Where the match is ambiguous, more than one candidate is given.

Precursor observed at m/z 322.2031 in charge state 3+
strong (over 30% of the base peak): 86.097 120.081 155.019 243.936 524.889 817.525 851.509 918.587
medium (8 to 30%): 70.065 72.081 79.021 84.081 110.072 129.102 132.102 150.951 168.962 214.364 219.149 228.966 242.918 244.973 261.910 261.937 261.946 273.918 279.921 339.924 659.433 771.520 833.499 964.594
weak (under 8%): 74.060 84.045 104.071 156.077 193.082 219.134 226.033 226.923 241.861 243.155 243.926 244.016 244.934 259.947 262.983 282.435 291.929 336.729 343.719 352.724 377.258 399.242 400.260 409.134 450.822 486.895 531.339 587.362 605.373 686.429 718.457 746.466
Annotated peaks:
y1 +L	132.102
y2 +S	219.134
y6	718.457
y7 +V	817.525
b4	531.339
b5 +K	659.433
b6 +S	746.466
b7 +S	833.499
y7-H2O++	400.260
a2	219.149
parent	964.594
imm. V	72.081
imm. K-NH3	84.081
imm. L/I	86.097
imm. F	120.081
Ranked matches:
#1 FVRKKSSL [confident]
Mods: none
Molecular formula: C44H77N13O11
Calculated monoisotopic mass: 963.5866 Da
Bonds covered: 6 of 7
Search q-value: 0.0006
Precursor neutral mass: 963.587 Da
Residues whose order the peaks leave open: R3-K4

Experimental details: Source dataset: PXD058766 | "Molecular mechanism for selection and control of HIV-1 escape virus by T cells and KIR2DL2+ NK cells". The study's record names Homo sapiens and Human immunodeficiency virus 1. Sample conditions: strain: CD4.221-C*12:02; material: B lymphoblastoid cells; treatment: HIV-1 NL4-3 PolV472A infection; genotype: virus Pol V472A mutant; time: 3 days post infection; extract: HLA class I peptides (W6/32 immunoprecipitation); fraction: odd fraction pool. Was there a digestion step? No, the peptides were measured without protease treatment. These spectra were measured on Q Exactive HF.